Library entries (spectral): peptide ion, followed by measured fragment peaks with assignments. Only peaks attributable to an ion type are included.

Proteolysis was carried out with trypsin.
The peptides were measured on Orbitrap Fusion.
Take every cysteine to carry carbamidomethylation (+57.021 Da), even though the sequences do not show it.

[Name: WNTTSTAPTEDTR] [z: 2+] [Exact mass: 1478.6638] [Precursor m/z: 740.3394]
159.09 [0.52] (immonium W)
175.12 [0.08] (y1+)
216.10 [0.07] (int. NT)
276.17 [0.81] (y2+)
284.10 [0.45] (b2-NH3+)
301.13 [0.25] (b2+)
359.67 [0.05] (y6++)
384.17 [0.06] (b3-H2O+)
385.15 [0.05] (b3-NH3+)
391.19 [0.09] (y3+)
402.18 [0.08] (b3+)
443.18 [0.06] (int. PTED)
621.28 [0.03] (y5+)
701.31 [0.06] (y6-NH3+)
718.34 [1.00] (y6+)
744.33 [0.04] (b7-H2O+)
789.37 [0.48] (y7+)
890.42 [0.43] (y8+)
959.44 [0.03] (y9-H2O+)
977.45 [0.69] (y9+)
1060.49 [0.04] (y10-H2O+)
1078.50 [0.46] (y10+)
1161.54 [0.06] (y11-H2O+)
1179.55 [0.47] (y11+)
1293.59 [0.14] (y12+)
END
Assignment confidence: 99%

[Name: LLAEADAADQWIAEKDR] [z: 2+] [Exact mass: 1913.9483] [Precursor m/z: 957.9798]
175.12 [0.35] (y1+)
185.13 [0.13] (int. LA)
199.18 [0.99] (a2+)
201.09 [0.35] (int. AE)
227.18 [0.88] (b2+)
272.12 [0.27] (int. AEA)
290.15 [0.19] (y2+)
298.21 [0.40] (b3+)
314.17 [0.22] (int. LAE)
385.21 [0.15] (int. LAEA)
387.15 [0.20] (int. AEAD)
418.24 [0.39] (y3+)
427.25 [0.16] (b4+)
498.29 [0.10] (b5+)
547.28 [0.28] (y4+)
613.32 [0.15] (b6+)
618.32 [1.00] (y5+)
651.82 [0.09] (y11++)
684.35 [0.10] (b7+)
709.34 [0.11] (y12++)
731.41 [0.56] (y6+)
735.86 [0.08] (y13-H2O++)
744.85 [0.28] (y13++)
800.38 [0.15] (y14-H2O++)
809.38 [0.15] (y14++)
844.90 [0.48] (y15++)
901.44 [0.19] (y16++)
917.49 [0.39] (y7+)
1028.52 [0.16] (y8-NH3+)
1045.54 [0.68] (y8+)
1160.57 [0.71] (y9+)
1214.58 [0.11] (y10-NH3+)
1231.61 [0.77] (y10+)
1302.65 [0.57] (y11+)
1417.67 [0.59] (y12+)
1488.71 [0.44] (y13+)
1617.75 [0.28] (y14+)
1688.78 [0.24] (y15+)
END
Assignment confidence: 99%

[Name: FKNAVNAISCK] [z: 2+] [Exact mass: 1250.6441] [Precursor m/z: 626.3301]
120.08 [0.22] (immonium F)
129.10 [1.00] (y1-H2O+)
130.09 [0.06] (y1-NH3+)
147.11 [0.12] (y1+)
259.14 [0.05] (b2-NH3+)
276.17 [0.18] (b2+)
285.16 [0.09] (int. NAV)
307.14 [0.13] (y2+)
390.21 [0.10] (b3+)
394.18 [0.43] (y3+)
507.26 [0.10] (y4+)
552.80 [0.12] (y10++)
578.30 [0.11] (y5+)
692.34 [0.26] (y6+)
791.41 [0.18] (y7+)
862.45 [0.26] (y8+)
959.46 [0.05] (y9-NH3+)
976.49 [0.66] (y9+)
END
Assignment confidence: 99%

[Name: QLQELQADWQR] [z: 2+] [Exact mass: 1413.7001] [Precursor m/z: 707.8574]
175.12 [0.24] (y1+)
214.16 [0.54] (a2+)
224.14 [0.24] (b2-H2O+)
225.12 [0.17] (b2-NH3+)
242.15 [0.29] (b2+)
258.11 [0.25] (int. QE)
303.18 [0.10] (y2+)
352.20 [0.13] (b3-H2O+)
353.18 [0.64] (b3-NH3+)
370.21 [0.10] (b3+)
371.19 [0.10] (int. LQE)
481.24 [0.13] (b4-H2O+)
482.22 [0.36] (b4-NH3+)
489.26 [0.66] (y3+)
499.25 [0.07] (b4+)
578.28 [0.13] (y9-H2O++)
604.28 [0.30] (y4+)
675.32 [0.71] (y5+)
722.38 [0.07] (b6-H2O+)
785.37 [0.13] (y6-H2O+)
786.36 [0.18] (y6-NH3+)
803.38 [1.00] (y6+)
908.45 [0.10] (b8-H2O+)
916.46 [0.69] (y7+)
1028.48 [0.08] (y8-NH3+)
1045.51 [0.55] (y8+)
1155.56 [0.08] (y9-H2O+)
1156.54 [0.22] (y9-NH3+)
1173.56 [0.61] (y9+)
END
Assignment confidence: 99%

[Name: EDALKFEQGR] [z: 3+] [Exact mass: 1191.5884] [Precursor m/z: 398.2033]
120.08 [0.43] (immonium F)
158.09 [0.11] (y1-NH3+)
159.08 [0.09] (int. DA-CO)
175.12 [0.30] (y1+)
187.07 [0.04] (int. DA)
215.11 [0.05] (y2-NH3+)
217.08 [0.06] (a2+)
227.07 [0.08] (b2-H2O+)
232.14 [0.21] (y2+)
242.19 [0.07] (int. LK)
245.08 [0.03] (b2+)
249.12 [0.07] (int. FE-CO)
277.12 [0.04] (int. FE)
342.19 [0.03] (y3-H2O+)
343.17 [0.16] (y3-NH3+)
360.20 [0.35] (y3+)
374.19 [0.11] (y6-NH3++)
382.71 [0.19] (y6++)
439.25 [0.03] (y7++)
471.23 [0.11] (y4-H2O+)
489.24 [0.34] (y4+)
618.30 [0.03] (y5-H2O+)
619.28 [0.14] (y5-NH3+)
636.31 [1.00] (y5+)
686.35 [0.04] (b6-H2O+)
747.38 [0.04] (y6-NH3+)
764.40 [0.26] (y6+)
END
Assignment confidence: 99%